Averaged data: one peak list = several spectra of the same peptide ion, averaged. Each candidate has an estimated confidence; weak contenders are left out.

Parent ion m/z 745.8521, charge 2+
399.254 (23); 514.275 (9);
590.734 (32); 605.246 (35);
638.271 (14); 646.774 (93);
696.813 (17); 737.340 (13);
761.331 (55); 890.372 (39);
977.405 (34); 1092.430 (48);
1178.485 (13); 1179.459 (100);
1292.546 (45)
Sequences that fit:
#1 VVISN(deam)SEGVDEADR, 0.99
Formula: C60H99N17O27
Calculated monoisotopic mass: 1489.6896 Da
Bonds covered: 7 of 13
Residues the ladder does not order: G8-V9, D10-R14
Annotation:
399.254 (23) (b4); 514.275 (9) (b5);
590.734 (32) (n/a); 605.246 (35) (y5);
638.271 (14) (n/a); 646.774 (93) (y12^2);
696.813 (17) (n/a); 737.340 (13) (n/a);
761.331 (55) (y7); 890.372 (39) (y8);
977.405 (34) (y9); 1092.430 (48) (y10);
1178.485 (13) (n/a); 1179.459 (100) (y11);
1292.546 (45) (y12)

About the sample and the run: organism=Zea mays. Fragmentation was carried out by CID.